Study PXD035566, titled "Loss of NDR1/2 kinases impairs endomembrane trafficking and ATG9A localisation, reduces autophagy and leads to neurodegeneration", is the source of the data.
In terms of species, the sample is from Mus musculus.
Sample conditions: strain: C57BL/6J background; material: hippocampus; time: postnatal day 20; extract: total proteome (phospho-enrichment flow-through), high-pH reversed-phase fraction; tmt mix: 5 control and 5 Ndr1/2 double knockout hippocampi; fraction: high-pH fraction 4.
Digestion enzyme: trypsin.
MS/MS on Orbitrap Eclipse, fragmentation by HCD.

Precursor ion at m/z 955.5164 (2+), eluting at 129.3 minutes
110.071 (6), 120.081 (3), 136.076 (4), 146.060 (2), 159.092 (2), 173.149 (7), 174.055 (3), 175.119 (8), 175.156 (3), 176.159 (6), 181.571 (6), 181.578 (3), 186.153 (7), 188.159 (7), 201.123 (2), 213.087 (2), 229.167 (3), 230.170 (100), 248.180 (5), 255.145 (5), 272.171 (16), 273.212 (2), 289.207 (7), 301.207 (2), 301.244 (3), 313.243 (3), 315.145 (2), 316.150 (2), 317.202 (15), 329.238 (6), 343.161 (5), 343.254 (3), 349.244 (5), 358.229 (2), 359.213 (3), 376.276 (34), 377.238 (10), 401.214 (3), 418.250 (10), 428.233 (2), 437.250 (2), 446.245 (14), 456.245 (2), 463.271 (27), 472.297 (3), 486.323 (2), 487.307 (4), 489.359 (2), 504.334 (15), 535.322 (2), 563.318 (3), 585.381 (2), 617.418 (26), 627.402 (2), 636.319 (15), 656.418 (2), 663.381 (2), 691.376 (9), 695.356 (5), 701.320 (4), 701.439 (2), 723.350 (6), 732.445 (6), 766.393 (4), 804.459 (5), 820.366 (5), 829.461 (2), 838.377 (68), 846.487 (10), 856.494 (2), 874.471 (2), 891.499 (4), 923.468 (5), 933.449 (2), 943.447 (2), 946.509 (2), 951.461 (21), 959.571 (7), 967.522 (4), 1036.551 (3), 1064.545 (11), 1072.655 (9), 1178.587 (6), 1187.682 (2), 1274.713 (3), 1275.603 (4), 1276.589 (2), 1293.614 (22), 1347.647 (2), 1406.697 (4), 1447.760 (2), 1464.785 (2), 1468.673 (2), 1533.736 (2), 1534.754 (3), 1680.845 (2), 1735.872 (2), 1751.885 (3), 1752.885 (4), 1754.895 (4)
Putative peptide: (tmt)-SEW(kyn)SDLLNDLQK(tmt), probability 90%
Molecular formula: C78[13C]8H138N18[15N]2O28 | Calculated mass: 1909.0199 Da | Matched intensity: 66% | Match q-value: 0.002 | Protein match: ATP-dependent 6-phosphofructokinase, muscle type (Pfkm, P47857) | Position in protein: 130-141 | Organism: Mus musculus | Residues whose order the peaks leave open: none
Ion assignments: W immonium (159.092); intact tag (230.170); a1 (289.207); SDL internal (316.150); b1 (317.202); LND internal (343.161); y1 (376.276); a2 (418.250); b2-H2O (428.233); b2 (446.245); DLLN internal (456.245); y2-H2O (486.323); y2-NH3 (487.307); y2 (504.334); y3 (617.418); b3 (636.319); a4 (695.356); b4 (723.350); y4 (732.445); b5-H2O (820.366); y5-NH3 (829.461); b5 (838.377); y5 (846.487); a6 (923.468); b6-H2O (933.449); prec-H2O^2 (946.509); b6 (951.461); y6 (959.571); a7 (1036.551); b7 (1064.545); y7 (1072.655); b8 (1178.587); y8 (1187.682); y9 (1274.713); b9-H2O (1275.603); b9-NH3 (1276.589); b9 (1293.614); b10 (1406.697); y10-NH3 (1447.760); y10 (1464.785); b11 (1534.754)